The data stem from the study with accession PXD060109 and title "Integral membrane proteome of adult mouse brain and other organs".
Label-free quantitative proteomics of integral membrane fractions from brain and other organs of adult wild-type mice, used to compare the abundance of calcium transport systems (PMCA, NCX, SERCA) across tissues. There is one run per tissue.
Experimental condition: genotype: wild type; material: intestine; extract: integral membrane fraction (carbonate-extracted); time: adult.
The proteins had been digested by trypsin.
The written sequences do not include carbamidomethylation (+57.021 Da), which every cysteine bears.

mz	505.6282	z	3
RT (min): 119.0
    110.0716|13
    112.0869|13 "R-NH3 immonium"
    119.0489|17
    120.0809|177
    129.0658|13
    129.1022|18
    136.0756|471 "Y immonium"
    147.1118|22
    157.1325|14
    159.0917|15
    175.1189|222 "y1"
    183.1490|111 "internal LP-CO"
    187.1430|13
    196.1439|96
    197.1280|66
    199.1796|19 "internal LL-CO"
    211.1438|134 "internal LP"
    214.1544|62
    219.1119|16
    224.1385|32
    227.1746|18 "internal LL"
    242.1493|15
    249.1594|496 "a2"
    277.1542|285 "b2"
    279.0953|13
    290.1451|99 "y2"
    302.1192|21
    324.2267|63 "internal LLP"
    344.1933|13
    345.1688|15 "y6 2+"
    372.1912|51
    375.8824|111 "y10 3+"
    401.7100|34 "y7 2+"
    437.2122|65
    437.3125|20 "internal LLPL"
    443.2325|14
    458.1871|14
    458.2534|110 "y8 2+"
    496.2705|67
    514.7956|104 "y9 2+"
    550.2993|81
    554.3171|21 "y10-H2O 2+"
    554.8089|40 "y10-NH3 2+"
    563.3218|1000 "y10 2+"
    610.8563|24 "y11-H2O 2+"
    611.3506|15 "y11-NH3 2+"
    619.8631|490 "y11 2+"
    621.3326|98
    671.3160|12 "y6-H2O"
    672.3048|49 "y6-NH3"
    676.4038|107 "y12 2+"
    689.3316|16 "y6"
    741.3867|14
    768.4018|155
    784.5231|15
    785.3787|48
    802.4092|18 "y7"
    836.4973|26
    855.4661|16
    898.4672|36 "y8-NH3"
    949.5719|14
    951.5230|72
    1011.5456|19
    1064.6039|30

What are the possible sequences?
YLLPLILGGREDR (99%)
Probable co-eluting peptide: QLFALFDR [z=2] - b2 242.15, y3 437.21, y4 550.30, y5 621.33, y6 768.40